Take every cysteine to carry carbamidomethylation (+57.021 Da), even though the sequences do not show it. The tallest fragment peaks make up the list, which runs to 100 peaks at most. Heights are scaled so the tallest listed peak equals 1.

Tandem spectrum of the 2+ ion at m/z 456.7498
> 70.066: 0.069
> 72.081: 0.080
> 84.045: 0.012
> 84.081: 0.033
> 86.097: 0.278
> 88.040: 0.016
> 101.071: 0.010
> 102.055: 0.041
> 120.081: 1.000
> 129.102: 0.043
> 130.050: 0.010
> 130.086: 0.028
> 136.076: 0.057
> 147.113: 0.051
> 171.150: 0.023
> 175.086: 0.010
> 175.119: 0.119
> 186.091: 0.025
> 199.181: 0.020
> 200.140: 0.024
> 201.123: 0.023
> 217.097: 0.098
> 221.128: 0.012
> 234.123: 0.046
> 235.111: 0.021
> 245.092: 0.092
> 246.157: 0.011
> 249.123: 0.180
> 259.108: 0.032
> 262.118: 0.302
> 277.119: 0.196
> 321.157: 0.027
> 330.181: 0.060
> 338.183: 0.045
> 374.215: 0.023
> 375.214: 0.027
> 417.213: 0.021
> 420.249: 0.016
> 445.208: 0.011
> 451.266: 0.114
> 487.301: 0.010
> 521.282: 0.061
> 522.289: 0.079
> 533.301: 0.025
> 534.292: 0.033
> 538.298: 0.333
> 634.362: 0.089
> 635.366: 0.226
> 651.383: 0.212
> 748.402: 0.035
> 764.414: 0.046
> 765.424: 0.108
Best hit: FNISLYR
Chance of being right: 99%
Calculated monoisotopic mass: 911.4865 Da
Bonds covered: 6 of 6
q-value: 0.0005
Observed mass: 911.485 Da
Order not shown by the fragments: none
Assignments: immonium L/I (86.097), immonium F (120.081), immonium Y (136.076), y1 (175.119), internal IS (201.123), a2 (234.123), b2-NH3 (245.092), b2 (262.118), y2-NH3 (321.157), y2 (338.183), y6-H2O²⁺ (374.215), b4-NH3 (445.208), y3 (451.266), y4 (538.298), y5-NH3 (634.362), y5 (651.383), y6-NH3 (748.402), y6 (765.424)

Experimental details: Sample organism: Arabidopsis thaliana. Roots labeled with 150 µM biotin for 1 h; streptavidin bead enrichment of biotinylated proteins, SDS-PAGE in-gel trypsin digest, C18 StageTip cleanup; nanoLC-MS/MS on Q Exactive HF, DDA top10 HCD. The proteins were cleaved with trypsin. Which instrument? Q Exactive HF. Processing: isotope clusters collapsed and converted to charge 1; other peaks left as measured.